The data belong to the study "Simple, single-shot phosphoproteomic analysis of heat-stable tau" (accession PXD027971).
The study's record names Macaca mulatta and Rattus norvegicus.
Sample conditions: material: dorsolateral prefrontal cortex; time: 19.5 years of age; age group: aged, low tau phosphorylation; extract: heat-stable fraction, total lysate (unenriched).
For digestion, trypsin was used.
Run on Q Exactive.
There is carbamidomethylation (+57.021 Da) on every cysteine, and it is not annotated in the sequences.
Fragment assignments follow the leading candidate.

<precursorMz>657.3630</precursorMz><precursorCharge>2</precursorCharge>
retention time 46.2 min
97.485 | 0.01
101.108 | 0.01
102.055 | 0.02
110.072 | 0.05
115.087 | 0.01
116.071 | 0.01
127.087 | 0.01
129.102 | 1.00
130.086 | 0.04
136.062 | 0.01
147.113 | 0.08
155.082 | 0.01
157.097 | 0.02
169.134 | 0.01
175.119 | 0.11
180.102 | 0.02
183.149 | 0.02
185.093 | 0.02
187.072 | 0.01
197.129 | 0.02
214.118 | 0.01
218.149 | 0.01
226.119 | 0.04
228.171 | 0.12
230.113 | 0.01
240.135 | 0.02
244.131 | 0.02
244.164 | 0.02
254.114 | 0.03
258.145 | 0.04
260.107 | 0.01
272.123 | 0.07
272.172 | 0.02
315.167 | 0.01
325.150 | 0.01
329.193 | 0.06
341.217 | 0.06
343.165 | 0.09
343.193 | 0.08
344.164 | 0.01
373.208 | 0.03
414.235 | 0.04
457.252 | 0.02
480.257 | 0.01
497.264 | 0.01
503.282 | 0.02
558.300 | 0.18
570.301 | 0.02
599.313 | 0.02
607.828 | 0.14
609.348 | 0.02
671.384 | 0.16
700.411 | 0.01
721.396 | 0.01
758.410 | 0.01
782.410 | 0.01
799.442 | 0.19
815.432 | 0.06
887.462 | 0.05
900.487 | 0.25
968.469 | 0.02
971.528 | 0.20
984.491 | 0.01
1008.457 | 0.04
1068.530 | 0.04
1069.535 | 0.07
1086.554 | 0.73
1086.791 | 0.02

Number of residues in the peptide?
Residues: 12.

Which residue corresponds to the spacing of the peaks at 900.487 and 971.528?
The separation is 71.041, consistent with alanine (A) at residue mass 71.037.

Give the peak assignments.
  175.119 y1 +R
  272.172 y2 +P
  329.193 y3 +G
  457.252 y4 +Q
  558.300 y5 +T
  671.384 y6 +I
  799.442 y7 +Q
  900.487 y8 +T
  971.528 y9 +A
  1086.554 y10 +D
  607.828 y11^2 +K
  228.171 b2 +VK
  414.235 b4 +DA
  570.301 b11^2
  782.410 y7-17
  1069.535 y10-17
  599.313 y11-17^2
  127.087 internal-GP-28
  155.082 internal-GP
  187.072 internal-DA
  230.113 internal-TQ
  244.131 internal-KD
  315.167 internal-KDA
  101.108 immonium K

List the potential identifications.
1) VKDATQITQGPR 0.99

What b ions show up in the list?
b2, b4 and b11.

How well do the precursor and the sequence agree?
The m/z calculates to 657.3622, so the error is +1.2 ppm.

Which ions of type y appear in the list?
y1, y2, y3, y4, y5, y6, y7, y8, y9, y10 and y11.

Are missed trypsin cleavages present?
Yes, 1; the enzyme did not cut after K2.